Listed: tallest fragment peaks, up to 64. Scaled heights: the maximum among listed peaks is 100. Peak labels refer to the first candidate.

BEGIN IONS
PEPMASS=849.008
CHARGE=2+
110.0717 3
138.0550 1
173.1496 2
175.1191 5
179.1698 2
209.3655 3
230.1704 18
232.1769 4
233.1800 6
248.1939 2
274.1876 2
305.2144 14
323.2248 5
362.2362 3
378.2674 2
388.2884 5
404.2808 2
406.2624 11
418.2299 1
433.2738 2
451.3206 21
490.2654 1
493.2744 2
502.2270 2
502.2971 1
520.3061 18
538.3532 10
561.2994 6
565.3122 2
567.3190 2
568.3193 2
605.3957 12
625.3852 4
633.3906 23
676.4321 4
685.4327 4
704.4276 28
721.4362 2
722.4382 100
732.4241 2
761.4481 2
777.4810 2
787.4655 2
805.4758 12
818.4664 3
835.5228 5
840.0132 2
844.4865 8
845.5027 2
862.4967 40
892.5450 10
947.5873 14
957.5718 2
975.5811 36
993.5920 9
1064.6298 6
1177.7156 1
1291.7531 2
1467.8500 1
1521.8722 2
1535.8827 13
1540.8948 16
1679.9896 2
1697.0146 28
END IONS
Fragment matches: 451.3206 [y1+], 538.3532 [y2+], 625.3852 [y3+], 722.4382 [y4+], 835.5228 [y5+], 892.5450 [y6+], 993.5920 [y7+], 1064.6298 [y8+], 1177.7156 [y9+], 1291.7531 [y10+], 406.2624 [b1+], 520.3061 [b2+], 633.3906 [b3+], 704.4276 [b4+], 805.4758 [b5+], 862.4967 [b6+], 975.5811 [b7+], 502.2971 [b2-H2O+], 787.4655 [b5-H2O+], 844.4865 [b6-H2O+], 957.5718 [b7-H2O+], 378.2674 [a1+], 605.3957 [a3+], 676.4321 [a4+], 777.4810 [a5+], 947.5873 [a7+], 1697.0146 [p+], 305.2144 [intact tag]
Candidates, best first:
* [TMTpro]-TNLATGIPSSK[TMTpro], probability 99%
Modifications: a TMTpro tag on the N-terminus and a TMTpro tag on K11 | Calculated monoisotopic mass: 1696.0016 Da | Backbone bonds with an ion: 10 of 10 | Precursor neutral mass: 1696.001 Da | Residues the ladder does not order: none

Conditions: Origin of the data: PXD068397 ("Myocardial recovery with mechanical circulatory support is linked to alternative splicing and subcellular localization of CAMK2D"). The sample under study is from Homo sapiens. The digestion used trypsin. Acquired on Q Exactive HF-X. The peak lists were processed by MaxQuant, which moves fragments of known charge to their 1+ m/z.